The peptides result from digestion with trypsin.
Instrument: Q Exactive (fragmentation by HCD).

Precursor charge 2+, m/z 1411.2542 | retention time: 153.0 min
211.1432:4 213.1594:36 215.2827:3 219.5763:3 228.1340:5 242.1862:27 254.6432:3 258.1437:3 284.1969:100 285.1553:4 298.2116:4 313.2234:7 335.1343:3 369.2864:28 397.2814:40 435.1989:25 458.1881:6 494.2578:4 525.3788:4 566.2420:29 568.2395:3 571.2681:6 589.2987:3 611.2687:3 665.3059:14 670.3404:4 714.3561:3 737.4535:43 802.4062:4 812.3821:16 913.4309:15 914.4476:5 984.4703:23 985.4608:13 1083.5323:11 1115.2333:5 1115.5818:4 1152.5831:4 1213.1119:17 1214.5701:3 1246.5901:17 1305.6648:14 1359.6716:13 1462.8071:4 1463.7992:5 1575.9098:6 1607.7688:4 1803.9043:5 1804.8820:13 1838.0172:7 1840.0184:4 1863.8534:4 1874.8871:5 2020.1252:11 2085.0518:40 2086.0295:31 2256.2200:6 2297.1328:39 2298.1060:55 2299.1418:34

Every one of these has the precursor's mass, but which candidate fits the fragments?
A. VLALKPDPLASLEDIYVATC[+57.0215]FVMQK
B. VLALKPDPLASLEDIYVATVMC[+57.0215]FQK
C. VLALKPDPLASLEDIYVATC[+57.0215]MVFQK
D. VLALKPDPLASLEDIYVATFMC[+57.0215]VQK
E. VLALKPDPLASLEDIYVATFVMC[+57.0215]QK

Result: E, VLALKPDPLASLEDIYVATFVMC[+57.0215]QK. Matching b and y ions: 18 for A, 18 for B, 18 for C, 19 for D and 22 for E.

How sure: 99%
Peak labels: 211.14 (internal PL), 213.16 (b2), 242.19 (internal LK), 258.14 (y2-NH3), 284.20 (b3), 298.21 (internal LAL), 313.22 (internal ALK), 369.29 (a4), 397.28 (b4), 435.20 (y3), 494.26 (internal PDPLA), 525.38 (b5), 566.24 (y4), 665.31 (y5), 737.45 (b7), 812.38 (y6), 913.43 (y7), 984.47 (y8), 1083.53 (y9), 1213.11 (y21^2), 1246.59 (y10), 1359.67 (y11), 1462.81 (b14), 1463.80 (b14+i), 1575.91 (b15), 1838.02 (b17), 1874.89 (y16), 2085.05 (y18), 2256.22 (b21), 2297.13 (y20)